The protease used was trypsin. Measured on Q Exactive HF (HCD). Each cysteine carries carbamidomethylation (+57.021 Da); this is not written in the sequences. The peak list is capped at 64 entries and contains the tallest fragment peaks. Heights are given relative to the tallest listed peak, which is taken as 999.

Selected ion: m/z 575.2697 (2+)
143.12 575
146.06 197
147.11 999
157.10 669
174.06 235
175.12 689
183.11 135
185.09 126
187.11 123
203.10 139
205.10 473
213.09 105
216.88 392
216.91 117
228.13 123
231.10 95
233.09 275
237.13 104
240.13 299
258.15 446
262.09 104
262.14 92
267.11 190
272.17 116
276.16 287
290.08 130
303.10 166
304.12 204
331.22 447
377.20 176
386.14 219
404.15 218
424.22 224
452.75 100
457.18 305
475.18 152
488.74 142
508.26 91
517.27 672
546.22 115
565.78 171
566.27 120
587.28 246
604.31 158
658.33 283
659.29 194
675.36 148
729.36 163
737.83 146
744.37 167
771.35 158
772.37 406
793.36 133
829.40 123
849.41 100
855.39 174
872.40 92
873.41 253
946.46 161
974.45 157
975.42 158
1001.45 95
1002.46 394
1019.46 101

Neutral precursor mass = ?
Computed: 1148.525 Da. Method: (m/z − 1.00728) × 2.

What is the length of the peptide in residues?
A total of 10 residues.

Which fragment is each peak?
{"a(1)": 146.06, "b(1)": 174.06, "y(1)": 175.12, "b(2)": 303.10, "y(2)": 331.22, "b(3)-H2O": 386.14, "b(3)": 404.15, "y(8)^2": 424.22, "b(4)-H2O": 457.18, "b(4)": 475.18, "y(9)^2": 488.74, "b(5)": 546.22, "precursor-H2O^2": 566.27, "y(5)-NH3": 587.28, "y(5)": 604.31, "y(6)-NH3": 658.33, "y(6)": 675.36, "y(7)-NH3": 729.36, "b(9)": 975.42}

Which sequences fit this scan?
(ac)-METAAGSERR
Estimated probability: 99%

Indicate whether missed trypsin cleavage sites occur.
Uncut after R9; total 1.

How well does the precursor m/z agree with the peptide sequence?
Theory gives m/z 575.2695; the error is then +0.4 ppm.